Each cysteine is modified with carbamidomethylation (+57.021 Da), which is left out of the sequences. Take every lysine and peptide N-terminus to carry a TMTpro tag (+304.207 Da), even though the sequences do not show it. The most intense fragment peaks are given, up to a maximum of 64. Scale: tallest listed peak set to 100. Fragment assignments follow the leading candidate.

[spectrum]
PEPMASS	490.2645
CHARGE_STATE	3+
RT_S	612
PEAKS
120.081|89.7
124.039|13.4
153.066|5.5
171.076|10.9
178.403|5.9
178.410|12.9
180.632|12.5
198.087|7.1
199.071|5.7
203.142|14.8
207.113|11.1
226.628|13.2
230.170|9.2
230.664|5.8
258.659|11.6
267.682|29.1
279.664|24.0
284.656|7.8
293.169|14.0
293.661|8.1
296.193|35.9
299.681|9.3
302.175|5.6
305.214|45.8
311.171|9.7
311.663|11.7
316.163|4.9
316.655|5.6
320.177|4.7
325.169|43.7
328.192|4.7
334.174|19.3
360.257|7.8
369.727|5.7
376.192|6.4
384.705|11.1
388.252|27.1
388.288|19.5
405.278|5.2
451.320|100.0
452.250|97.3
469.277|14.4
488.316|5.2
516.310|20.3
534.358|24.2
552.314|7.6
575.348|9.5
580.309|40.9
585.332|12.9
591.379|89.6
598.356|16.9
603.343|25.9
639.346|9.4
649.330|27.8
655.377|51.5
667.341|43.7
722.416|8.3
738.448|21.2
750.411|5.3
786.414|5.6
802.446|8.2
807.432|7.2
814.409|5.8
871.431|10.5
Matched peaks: 451.320 -> y1 +K | 598.356 -> y2 +M[Oxidation] | 299.681 -> y2++ | 655.377 -> y3 +G | 328.192 -> y3++ | 802.446 -> y4 +F | 452.250 -> b1 +M[Oxidation] | 580.309 -> b2 +Q | 667.341 -> b3 +S | 814.409 -> b4 +F | 871.431 -> b5 +G | 534.358 -> y2-CH4SO | 267.682 -> y2-CH4SO++ | 591.379 -> y3-CH4SO | 296.193 -> y3-CH4SO++ | 738.448 -> y4-CH4SO | 516.310 -> b2-CH4SO | 603.343 -> b3-CH4SO | 649.330 -> b3-H2O | 750.411 -> b4-CH4SO | 807.432 -> b5-CH4SO | 552.314 -> a2 | 639.346 -> a3 | 786.414 -> a4 | 120.081 -> F immonium | 305.214 -> cleaved tag
Ranked matches:
#1 M[Oxidation]QSFGM[Oxidation]K [99%]
Chemical formula: C51[13C]14H107N11[15N]4O18S2 | Calculated mass: 1467.7711 Da | Intensity explained: 66% | Bond coverage: 6 of 6 | Protein: D-3-phosphoglycerate dehydrogenase (PHGDH, O43175) | Protein's organism: Homo sapiens | Neutral mass: 1467.772 Da

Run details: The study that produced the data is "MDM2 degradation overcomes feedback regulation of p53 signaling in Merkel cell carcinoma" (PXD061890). The origin of the sample is Homo sapiens. Digestion was done with trypsin. The measurements used Orbitrap Fusion Lumos as the mass spectrometer and HCD for fragmentation.